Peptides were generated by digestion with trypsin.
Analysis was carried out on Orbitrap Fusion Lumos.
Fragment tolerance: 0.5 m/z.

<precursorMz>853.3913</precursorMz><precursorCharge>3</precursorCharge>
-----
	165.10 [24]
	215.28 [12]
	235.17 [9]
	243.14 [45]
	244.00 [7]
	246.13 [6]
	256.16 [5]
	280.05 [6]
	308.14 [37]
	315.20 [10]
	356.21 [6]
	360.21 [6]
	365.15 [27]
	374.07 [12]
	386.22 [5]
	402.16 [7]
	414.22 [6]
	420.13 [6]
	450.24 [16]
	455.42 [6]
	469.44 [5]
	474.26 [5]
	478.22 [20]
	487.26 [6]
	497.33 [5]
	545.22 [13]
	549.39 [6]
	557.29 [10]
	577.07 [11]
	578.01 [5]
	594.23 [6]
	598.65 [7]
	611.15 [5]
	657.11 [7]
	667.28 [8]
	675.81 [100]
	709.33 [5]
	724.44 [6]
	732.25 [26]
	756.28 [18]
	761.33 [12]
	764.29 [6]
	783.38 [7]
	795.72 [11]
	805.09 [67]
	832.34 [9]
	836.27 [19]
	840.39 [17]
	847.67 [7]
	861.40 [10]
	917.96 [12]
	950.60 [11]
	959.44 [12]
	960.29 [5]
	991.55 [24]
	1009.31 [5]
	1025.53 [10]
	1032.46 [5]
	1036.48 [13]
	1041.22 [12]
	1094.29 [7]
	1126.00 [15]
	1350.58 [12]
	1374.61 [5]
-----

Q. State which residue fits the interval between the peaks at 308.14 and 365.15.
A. A gap of 57.01 fits glycine (G), residue mass 57.02.

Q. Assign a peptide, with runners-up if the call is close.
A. M(+15.99)C(+57.02)GLVM(+15.99)LLPHGYEGQGPEHSSAR
How sure: 99%

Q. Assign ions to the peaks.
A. {"y2": 246.13, "y4": 420.13, "y5": 557.29, "y7": 783.38, "y8": 840.39, "y10": 1025.53, "y13": 1374.61, "y14 2+": 756.28, "y15 2+": 805.09, "y16 2+": 861.40, "y17 2+": 917.96, "y18 2+": 991.55, "y19 2+": 1041.22, "y20 3+": 732.25, "y21 2+": 1126.00, "b2": 308.14, "b3": 365.15, "b4": 478.22, "b6": 724.44, "y3-H2O": 315.20, "y4-H2O": 402.16, "a2": 280.05, "a4": 450.24, "b8 or y9-H2O": 950.60}

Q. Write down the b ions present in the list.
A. b2, b3, b4 and b6.

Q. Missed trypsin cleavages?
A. No site was missed.